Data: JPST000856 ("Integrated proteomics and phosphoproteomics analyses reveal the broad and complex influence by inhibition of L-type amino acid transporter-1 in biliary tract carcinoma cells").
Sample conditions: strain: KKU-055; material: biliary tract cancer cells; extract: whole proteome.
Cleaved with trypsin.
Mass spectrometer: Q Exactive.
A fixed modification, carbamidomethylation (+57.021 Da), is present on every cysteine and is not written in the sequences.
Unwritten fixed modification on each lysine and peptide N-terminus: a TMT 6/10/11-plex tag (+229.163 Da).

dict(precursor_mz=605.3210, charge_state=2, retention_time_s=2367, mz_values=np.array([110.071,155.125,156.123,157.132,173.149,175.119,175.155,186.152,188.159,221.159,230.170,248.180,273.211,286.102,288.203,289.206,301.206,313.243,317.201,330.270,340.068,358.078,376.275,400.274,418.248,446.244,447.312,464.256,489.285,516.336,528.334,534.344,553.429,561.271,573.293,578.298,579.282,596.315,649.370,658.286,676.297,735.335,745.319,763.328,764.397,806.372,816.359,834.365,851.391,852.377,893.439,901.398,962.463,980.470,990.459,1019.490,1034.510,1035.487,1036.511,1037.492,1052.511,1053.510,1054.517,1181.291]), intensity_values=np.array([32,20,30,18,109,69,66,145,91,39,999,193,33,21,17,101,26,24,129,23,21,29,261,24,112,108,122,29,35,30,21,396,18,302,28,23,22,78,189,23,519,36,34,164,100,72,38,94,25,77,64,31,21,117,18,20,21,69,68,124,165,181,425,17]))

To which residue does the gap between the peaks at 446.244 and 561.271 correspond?
The separation is 115.027, consistent with aspartate (D) at residue mass 115.027.

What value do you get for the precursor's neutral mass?
It comes to 1208.627 Da, via (m/z − 1.00728) × 2.

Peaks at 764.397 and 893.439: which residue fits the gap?
They sit 129.042 apart, and that matches glutamate (E) (residue mass 129.043).

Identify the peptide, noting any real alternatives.
SEDDSAK
Confidence: near certain, 99%

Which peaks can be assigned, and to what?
[(230.170, "cleaved tag"), (676.297, "b4"), (534.344, "y3"), (561.271, "b3"), (376.275, "y1"), (649.370, "y4"), (763.328, "b5"), (317.201, "b1"), (447.312, "y2"), (418.248, "a2"), (446.244, "b2"), (289.206, "a1"), (764.397, "y5"), (834.365, "b6"), (596.315, "p-H2O^2+"), (806.372, "a6"), (893.439, "y6"), (816.359, "b6-H2O"), (735.335, "a5"), (745.319, "b5-H2O"), (516.336, "y3-H2O"), (658.286, "b4-H2O")]

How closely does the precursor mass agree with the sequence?
The error is -1.3 ppm, given a calculated m/z of 605.3218.

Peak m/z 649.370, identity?
It is y4 at m/z 649.370: the last 4 residues (DSAK), charge 1+.